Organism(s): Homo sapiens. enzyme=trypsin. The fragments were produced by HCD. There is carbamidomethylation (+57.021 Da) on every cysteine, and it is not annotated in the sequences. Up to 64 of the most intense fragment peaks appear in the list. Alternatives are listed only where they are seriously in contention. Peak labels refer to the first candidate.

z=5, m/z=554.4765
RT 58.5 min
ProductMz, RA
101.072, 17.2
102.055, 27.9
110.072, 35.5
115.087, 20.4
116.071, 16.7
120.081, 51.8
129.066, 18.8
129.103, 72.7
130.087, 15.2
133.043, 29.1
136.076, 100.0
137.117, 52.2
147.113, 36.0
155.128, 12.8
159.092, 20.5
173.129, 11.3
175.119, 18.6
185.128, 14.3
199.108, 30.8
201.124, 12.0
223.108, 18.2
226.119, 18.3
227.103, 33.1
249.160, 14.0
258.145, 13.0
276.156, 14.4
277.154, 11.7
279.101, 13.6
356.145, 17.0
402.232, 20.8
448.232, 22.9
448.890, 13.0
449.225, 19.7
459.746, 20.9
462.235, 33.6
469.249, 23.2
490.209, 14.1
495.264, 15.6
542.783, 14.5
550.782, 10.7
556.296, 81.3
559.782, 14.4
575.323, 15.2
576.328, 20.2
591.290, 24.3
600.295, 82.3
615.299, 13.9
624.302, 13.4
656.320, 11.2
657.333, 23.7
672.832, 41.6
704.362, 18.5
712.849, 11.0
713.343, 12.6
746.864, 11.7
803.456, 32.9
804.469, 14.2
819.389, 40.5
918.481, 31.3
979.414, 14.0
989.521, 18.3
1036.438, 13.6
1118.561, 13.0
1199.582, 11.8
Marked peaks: y1 (175.12), y3 (448.23), y4 (576.33), y7 (803.46), y7 2+ (402.23), y8 (918.48), y8 2+ (459.75), y9 (989.52), y9 2+ (495.26), y10 (1118.56), y10 2+ (559.78), y11 2+ (624.30), y12 2+ (672.83), y12 3+ (448.89), b9 2+ (542.78), b10 (1199.58), b10 2+ (600.30), b12 2+ (712.85), y10-H2O 2+ (550.78), y11-H2O 2+ (615.30), internal PEE (356.15), immonium Q (101.07), immonium E (102.06), immonium H (110.07), immonium F (120.08), immonium W (159.09), y12 3+ isotope (449.23)
Sequences that fit:
1) FDHLRKEASDPQPEEADGGLKSWR: 0.99
Monoisotopic mass: 2767.3314 Da; Matched intensity: 40%; From protein: F-actin-capping protein subunit alpha-1 (CAPZA1, P52907); Position in protein: 98-121; Organism: Homo sapiens